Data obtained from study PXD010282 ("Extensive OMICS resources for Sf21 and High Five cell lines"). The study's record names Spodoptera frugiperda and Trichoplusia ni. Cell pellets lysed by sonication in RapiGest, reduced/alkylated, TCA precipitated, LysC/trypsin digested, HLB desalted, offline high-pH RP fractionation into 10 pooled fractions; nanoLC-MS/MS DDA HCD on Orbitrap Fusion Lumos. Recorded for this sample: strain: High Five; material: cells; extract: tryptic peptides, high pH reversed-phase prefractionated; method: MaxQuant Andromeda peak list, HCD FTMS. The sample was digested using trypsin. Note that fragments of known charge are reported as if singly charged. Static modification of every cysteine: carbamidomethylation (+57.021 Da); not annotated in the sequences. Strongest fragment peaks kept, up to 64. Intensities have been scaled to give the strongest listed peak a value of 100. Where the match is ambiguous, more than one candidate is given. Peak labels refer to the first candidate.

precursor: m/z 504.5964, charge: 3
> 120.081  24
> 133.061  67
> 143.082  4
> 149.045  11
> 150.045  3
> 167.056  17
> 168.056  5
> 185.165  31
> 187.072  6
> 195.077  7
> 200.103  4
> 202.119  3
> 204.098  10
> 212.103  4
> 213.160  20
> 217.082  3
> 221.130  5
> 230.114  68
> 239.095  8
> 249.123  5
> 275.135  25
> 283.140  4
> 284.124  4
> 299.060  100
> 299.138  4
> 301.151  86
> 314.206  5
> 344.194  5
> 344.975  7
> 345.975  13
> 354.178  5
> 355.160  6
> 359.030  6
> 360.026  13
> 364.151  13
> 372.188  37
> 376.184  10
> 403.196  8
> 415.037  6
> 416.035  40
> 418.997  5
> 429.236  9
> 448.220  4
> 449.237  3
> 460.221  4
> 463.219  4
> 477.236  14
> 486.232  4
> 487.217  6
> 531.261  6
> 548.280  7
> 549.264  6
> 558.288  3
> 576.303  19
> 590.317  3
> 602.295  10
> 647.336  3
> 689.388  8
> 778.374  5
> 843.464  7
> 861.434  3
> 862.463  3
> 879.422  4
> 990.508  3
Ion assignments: y1+ = 133.06, y2+ = 204.10, y3+ = 275.14, y4+ = 403.20, b2+ = 213.16, b3+ = 314.21, b4+ = 429.24, b5+ = 576.30, b6+ = 689.39, y2-NH3+ = 187.07, y5-H2O+ = 486.23, y5-NH3+ = 487.22, b5-H2O+ = 558.29, b8-H2O+ = 843.46, a2+ = 185.17, TQA-H2O internal = 283.14, TQA internal = 301.15, TDF internal = 364.15, TQAA internal = 372.19, DFL internal = 376.18, FTQA internal = 448.22, VTDF internal = 463.22, TDFL internal = 477.24, immonium F = 120.08
Best match: IVTDFLATFTQAAN
Posterior probability: 99%
PTMs: none
Elemental formula: C69H106N16O22
Precursor error: +0.4 ppm
Explained intensity: 50%
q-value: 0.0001
Order taken from the database: I1-V2, A7-T10